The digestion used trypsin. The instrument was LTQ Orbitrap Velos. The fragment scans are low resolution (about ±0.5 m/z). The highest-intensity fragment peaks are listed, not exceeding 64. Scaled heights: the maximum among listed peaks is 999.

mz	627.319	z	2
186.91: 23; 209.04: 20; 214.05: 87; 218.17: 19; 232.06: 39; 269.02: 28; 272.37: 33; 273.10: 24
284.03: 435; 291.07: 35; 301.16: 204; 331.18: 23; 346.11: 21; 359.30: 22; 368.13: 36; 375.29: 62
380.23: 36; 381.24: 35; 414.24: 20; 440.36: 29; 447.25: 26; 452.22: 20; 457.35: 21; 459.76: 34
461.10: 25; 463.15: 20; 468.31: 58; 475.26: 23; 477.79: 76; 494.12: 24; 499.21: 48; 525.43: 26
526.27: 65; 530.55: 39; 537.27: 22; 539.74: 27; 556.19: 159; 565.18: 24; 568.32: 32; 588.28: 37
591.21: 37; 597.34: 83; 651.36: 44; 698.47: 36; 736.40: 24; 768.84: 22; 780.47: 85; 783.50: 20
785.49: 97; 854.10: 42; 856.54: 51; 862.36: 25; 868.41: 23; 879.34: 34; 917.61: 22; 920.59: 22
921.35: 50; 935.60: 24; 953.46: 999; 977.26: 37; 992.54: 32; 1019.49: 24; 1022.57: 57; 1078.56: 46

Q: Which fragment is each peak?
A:
y2: 218.17
a2: 273.10
b2-NH3: 284.03
b2: 301.16
y3: 331.18
b3-H2O: 380.23
b4-NH3: 452.22
b5: 556.19
y5: 597.34
y6: 698.47
y7: 785.49
y8: 856.54
y9-H2O: 935.60
y9: 953.46
b9-NH3: 1019.49

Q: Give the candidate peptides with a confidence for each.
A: WNPASTHELAK 99%

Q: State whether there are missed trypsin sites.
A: The peptide contains none.

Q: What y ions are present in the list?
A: y2, y3, y5, y6, y7, y8 and y9.

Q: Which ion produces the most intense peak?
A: The annotation at m/z 953.46 is y9, which stands for the last 9 residues (PASTHELAK), charge 1+.